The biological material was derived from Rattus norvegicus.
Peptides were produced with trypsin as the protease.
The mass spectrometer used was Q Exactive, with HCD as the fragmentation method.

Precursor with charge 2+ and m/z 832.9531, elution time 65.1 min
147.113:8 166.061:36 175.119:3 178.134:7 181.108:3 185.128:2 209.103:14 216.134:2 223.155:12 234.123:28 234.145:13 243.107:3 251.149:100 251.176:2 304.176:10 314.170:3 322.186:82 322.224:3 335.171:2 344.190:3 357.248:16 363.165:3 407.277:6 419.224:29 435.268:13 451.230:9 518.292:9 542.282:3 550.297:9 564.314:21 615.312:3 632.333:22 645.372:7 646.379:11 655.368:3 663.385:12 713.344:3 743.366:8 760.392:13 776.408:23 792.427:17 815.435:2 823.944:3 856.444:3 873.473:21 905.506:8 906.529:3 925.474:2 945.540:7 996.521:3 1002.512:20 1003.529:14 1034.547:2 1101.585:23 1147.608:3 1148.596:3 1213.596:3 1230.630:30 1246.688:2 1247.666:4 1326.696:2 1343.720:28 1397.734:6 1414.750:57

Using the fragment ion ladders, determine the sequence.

The precursor, m/z 832.9531 with charge state 2+, has neutral mass 1663.892 Da.

The y ions, taken from the C-terminus, build up from water plus a proton (19.018):
y1 147.113: +128.095 = K
y2 234.145: +87.032 = S
y4 419.224: +185.079 = a gap that fits A + N, or G + Q (order open)
y5 518.292: +99.068 = V
y6 632.333: +114.041 = N
y7 760.392: +128.059 = Q
y8 873.473: +113.081 = L/I
y9 1002.512: +129.039 = E
y10 1101.585: +99.073 = V
y11 1230.630: +129.045 = E
y12 1343.720: +113.090 = L/I
y13 1414.750: +71.030 = A
Subtract the last y ion from the whole peptide (MH+): 250.15 = a gap that fits H + L/I (order open)

The b-ion series, read from the N-terminus, with a start of 1.007 (one proton):
b2 251.149: +250.142 = a gap that fits H + L/I (order open)
b3 322.186: +71.037 = A
b4 435.268: +113.082 = L/I
b5 564.314: +129.046 = E
b6 663.385: +99.071 = V
b7 792.427: +129.042 = E
b8 905.506: +113.079 = L/I
b10 1147.608: +242.102 = a gap that fits N + Q (order open)
b11 1246.688: +99.080 = V

From these steps alone: {250.142}ALEVELQNV{185.079}SK. L is written for L/I.

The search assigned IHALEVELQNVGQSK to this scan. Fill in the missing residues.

IH weighs 250.143, for the gap of 250.142.
GQ weighs 185.080, for the gap of 185.079.
Its calculated mass is 1663.889 Da, and the precursor gives 1663.892.

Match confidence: 0.99
Fragment ions:
y1 147.11
internal HA-CO 181.11
internal AL 185.13
internal HA 209.10
y2-H2O 216.13
a2 223.16
y2 234.15
internal QN 243.11
b2 251.15
b3-H2O 304.18
internal ALE 314.17
b3 322.19
y3-H2O 344.19
a4 407.28
y4 419.22
b4 435.27
internal HALE 451.23
y5 518.29
b5 564.31
y6-NH3 615.31
y6 632.33
b6-H2O 645.37
b6 663.39
y7-NH3 743.37
y7 760.39
y14++ 776.41
b7 792.43
p-H2O++ 823.94
y8-NH3 856.44
y8 873.47
b8 905.51
y9 1002.51
y10 1101.59
b10 1147.61
y11-NH3 1213.60
y11 1230.63
b11 1246.69
y12-NH3 1326.70
y12 1343.72
y13-NH3 1397.73
y13 1414.75